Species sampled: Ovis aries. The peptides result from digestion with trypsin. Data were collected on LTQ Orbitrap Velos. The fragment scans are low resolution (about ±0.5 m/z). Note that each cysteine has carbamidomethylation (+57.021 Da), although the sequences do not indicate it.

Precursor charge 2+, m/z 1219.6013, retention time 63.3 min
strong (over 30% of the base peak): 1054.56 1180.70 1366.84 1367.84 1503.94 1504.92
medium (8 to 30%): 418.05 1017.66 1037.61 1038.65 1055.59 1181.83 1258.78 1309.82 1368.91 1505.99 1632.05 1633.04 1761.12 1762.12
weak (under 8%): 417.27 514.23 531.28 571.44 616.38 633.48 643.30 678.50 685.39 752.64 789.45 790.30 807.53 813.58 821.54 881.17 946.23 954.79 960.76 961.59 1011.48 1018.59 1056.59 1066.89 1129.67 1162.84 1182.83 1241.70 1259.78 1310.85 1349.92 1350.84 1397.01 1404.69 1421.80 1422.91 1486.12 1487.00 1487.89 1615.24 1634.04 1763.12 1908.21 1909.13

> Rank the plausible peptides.
NCE[Methyl]LFEKHGEYGFQNALIVR [very likely, 90%]

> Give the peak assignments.
b3 418.05 | b4-17 514.23 | b4 531.28 | y5 571.44 | b5 678.50 | y6 685.39 | y13(2+) 752.64 | b6-18 789.45 | b6-17 790.30 | b6 807.53 | y7 813.58 | y15(2+) 881.17 | y16(2+) 954.79 | y8 960.76 | y8 iso1 961.59 | y9 1017.66 | y9 iso1 1018.59 | b8-18 1054.56 | b9 1129.67 | y10 1180.70 | y10 iso1 1181.83 | b10-17 1241.70 | b10 1258.78 | b10 iso1 1259.78 | y11 1309.82 | y11 iso1 1310.85 | y12-17 1349.92 | y12 1366.84 | y12 iso1 1367.84 | b11-17 1404.69 | b11 1421.80 | b11 iso1 1422.91 | y13-17 1487.00 | y13-17 iso1 1487.89 | y13 1503.94 | y13 iso1 1504.92 | y14 1632.05 | y14 iso1 1633.04 | y15 1761.12 | y15 iso1 1762.12 | y16 1908.21 | y16 iso1 1909.13

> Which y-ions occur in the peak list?
y5, y6, y7, y8, y9, y10, y11, y12, y13, y14, y15 and y16.

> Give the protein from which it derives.
Albumin (ALB, P14639), residues 414 to 433; the same sequence is also encoded elsewhere (other genes: 1).

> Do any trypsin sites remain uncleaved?
Missed after K7; count 1.

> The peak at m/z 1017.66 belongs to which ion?
The peak at m/z 1017.66 comes from y9, that is, the last 9 residues (GFQNALIVR), charge 1+.